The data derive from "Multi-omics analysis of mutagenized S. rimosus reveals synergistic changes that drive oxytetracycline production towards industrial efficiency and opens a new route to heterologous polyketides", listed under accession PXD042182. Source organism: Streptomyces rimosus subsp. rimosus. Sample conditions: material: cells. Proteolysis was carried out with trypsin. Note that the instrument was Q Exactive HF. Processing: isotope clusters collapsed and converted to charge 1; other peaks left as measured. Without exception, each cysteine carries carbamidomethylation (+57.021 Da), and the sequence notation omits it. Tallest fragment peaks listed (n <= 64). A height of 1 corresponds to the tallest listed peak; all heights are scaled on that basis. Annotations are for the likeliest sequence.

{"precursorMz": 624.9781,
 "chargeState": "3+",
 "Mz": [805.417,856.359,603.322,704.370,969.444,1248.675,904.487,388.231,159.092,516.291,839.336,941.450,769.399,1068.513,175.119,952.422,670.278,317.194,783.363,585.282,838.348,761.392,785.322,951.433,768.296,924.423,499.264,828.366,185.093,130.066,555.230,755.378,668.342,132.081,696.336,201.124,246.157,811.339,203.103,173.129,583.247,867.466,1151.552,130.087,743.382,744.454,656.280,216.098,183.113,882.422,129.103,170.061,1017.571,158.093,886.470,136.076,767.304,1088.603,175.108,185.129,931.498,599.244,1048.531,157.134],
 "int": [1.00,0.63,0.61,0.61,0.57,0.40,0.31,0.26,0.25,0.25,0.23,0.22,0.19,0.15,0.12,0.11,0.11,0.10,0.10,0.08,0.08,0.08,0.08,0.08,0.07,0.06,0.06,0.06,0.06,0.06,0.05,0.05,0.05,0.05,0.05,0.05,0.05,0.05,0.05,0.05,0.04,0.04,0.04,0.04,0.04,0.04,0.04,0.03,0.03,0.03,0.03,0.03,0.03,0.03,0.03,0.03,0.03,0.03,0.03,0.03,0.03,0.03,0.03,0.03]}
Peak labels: 175.119 y1 | 246.157 y2 | 317.194 y3 | 388.231 y4 | 516.291 y5 | 603.322 y6 | 704.370 y7 | 805.417 y8 | 904.487 y9 | 1017.571 y10 | 1088.603 y11 | 555.230 b5 | 656.280 b6 | 785.322 b7 | 856.359 b8 | 969.444 b9 | 1068.513 b10 | 585.282 b11(2+) | 158.093 y1-NH3 | 499.264 y5-NH3 | 886.470 y9-H2O | 838.348 b8-H2O | 951.433 b9-H2O | 1151.552 b11-H2O | 828.366 a8 | 941.450 a9 | 157.134 AI-CO internal | 173.129 VT-CO internal | 175.108 TT-CO internal | 183.113 VT-H2O internal | 185.093 TT-H2O internal | 185.129 AI internal | 201.124 VT internal | 203.103 TT internal | 216.098 SQ internal | 159.092 Imm-W
Interpretation: WSSGHTEAIVTTSQAAAR
Est. probability: 0.99
Chemical formula: C79H125N25O28
Bond coverage: 13 of 17
Species: Streptomyces rimosus
Observed mass: 1871.912 Da